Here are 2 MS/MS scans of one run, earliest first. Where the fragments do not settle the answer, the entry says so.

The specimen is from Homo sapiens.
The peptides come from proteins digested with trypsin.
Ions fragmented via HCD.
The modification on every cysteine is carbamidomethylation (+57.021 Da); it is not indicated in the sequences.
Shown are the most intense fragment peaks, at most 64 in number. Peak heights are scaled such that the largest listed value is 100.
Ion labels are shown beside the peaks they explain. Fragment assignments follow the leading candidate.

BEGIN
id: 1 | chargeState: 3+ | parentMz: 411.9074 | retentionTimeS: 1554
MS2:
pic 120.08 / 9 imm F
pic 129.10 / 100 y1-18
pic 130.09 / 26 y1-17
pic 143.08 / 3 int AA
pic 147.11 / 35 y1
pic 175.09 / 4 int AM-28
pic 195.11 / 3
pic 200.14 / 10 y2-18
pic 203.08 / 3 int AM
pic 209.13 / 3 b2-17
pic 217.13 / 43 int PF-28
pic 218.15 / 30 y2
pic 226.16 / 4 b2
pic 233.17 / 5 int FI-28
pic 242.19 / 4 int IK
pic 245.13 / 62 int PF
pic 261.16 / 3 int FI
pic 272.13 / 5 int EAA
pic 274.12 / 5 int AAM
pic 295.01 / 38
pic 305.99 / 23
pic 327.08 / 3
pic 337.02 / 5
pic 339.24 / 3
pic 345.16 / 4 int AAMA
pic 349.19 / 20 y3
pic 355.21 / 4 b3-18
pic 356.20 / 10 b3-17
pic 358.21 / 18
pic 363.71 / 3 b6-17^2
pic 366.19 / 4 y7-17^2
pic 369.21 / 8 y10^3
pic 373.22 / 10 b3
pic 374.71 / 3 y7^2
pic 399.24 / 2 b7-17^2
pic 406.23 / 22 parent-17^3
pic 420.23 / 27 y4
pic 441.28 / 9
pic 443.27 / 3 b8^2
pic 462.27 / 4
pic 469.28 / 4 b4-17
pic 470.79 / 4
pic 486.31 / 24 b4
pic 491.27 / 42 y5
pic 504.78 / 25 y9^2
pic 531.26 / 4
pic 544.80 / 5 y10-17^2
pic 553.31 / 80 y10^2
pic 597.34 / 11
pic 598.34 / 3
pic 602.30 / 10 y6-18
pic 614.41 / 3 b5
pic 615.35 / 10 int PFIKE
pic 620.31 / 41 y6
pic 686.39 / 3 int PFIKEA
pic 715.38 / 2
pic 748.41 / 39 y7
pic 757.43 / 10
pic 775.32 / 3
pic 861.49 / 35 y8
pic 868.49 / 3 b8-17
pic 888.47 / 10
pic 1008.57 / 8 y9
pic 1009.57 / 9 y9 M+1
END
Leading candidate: KPFIKEAAMAK (prob. 99%)
Elemental formula: C57H96N14O14S
Calculated mass: 1232.6951 Da
Cleavages seen: 10 of 10

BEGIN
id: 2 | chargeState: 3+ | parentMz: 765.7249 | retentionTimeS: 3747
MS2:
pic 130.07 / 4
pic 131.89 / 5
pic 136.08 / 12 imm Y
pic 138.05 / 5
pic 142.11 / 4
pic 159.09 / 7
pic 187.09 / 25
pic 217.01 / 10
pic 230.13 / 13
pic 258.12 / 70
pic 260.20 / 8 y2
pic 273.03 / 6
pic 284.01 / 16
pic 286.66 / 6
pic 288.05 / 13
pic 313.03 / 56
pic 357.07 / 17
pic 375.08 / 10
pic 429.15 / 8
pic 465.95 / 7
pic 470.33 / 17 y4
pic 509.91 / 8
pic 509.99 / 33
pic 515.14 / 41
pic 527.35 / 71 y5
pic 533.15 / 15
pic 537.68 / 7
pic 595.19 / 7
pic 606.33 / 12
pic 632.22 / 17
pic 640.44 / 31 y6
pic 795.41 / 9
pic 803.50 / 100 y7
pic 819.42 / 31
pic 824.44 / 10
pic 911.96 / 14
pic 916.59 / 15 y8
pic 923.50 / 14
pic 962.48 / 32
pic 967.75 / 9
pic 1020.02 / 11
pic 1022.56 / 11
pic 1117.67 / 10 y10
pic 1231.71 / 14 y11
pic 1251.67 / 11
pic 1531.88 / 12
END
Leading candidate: GCASTGVIMSVNNSLYLGPILK with an M+1 precursor (prob. 65%); else GCASTGVIMSVN(deam)NSLYLGPILK (prob. 20%)